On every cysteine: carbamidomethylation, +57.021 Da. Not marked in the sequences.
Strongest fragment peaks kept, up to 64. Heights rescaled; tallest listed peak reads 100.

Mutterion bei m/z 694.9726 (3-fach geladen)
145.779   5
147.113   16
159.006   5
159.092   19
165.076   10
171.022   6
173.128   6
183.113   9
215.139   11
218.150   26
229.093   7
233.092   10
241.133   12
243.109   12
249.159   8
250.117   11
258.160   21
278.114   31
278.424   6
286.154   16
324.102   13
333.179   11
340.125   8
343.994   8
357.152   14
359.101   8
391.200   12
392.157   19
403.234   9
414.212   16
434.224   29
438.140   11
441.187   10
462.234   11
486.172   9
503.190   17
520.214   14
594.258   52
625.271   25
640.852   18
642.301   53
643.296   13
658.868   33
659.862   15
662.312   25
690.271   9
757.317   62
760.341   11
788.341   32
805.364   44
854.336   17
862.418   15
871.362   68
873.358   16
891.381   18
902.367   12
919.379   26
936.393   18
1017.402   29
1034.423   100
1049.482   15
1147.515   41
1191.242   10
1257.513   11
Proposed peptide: WVQNNYMIYNYCTDAK
Probability correct: 0.99
Elemental formula: C93H131N23O28S2 | Precursor mass error: -0.7 ppm | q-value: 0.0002 | Protein match: Probable xyloglucan endotransglucosylase/hydrolase protein 23 (XTH23, Q38910) | Protein positions: 258-273 | Stretches of unproven order: W1-V2
Interpreted peaks: 147.113: y1 +K; 218.150: y2 +A; 333.179: y3 +D; 434.224: y4 +T; 594.258: y5 +C; 757.317: y6 +Y; 871.362: y7 +N; 1034.423: y8 +Y; 1147.515: y9 +I; 286.154: b2 +WV; 414.212: b3 +Q; 642.301: b5 +NN; 805.364: b6 +Y; 936.393: b7 +M; 1049.482: b8 +I; 854.336: y7-NH3; 1017.402: y8-NH3; 625.271: b5-NH3; 788.341: b6-NH3; 919.379: b7-NH3; 258.160: a2; 229.093: int NN; 243.109: int QN; 250.117: int NY-CO; 278.114: int NY; 324.102: int YC; 357.152: int QNN; 391.200: int IYN; 392.157: int NNY; 438.140: int NYC; 520.214: int QNNY; 159.092: immonium W

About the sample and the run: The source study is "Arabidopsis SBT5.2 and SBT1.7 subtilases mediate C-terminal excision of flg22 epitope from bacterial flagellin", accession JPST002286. Experimental condition: organism: Arabidopsis thaliana; strain: Columbia; material: native 2D gel piece of submerged culture medium; genotype: wild type; medium: B5 liquid medium with 1% sucrose; extract: in-gel Lys-C/trypsin digest. The proteins had been digested by trypsin. The mass spectrometer used was Q Exactive, with HCD as the fragmentation method.